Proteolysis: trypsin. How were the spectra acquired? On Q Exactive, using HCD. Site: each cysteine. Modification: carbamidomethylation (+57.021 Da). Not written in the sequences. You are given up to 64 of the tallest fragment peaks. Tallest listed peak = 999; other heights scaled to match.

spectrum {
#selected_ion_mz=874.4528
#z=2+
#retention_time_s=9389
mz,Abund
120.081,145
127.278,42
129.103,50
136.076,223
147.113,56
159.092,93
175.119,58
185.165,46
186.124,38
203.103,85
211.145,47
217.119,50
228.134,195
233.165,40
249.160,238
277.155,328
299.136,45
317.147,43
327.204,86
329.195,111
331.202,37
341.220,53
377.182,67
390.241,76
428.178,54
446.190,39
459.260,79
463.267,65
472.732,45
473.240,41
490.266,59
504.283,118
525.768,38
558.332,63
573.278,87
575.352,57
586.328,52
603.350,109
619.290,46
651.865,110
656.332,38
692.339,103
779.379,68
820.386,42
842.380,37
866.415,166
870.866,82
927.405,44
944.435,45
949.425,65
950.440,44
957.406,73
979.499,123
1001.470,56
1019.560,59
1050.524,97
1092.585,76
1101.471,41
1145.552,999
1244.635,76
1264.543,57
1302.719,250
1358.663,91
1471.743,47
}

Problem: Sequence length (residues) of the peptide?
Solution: 17 amino acid residues.

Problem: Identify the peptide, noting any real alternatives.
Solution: {"SGTAEPLLLSSPEHPGR": "99%"}

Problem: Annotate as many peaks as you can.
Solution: 175.12: y1; 329.20: y3; 779.38: y7; 866.42: y8; 979.50: y9; 1092.59: y10; 1302.72: y12; 651.87: y12^2; 317.15: b4; 446.19: b5; 656.33: b7; 299.14: b4-H2O; 428.18: b5-H2O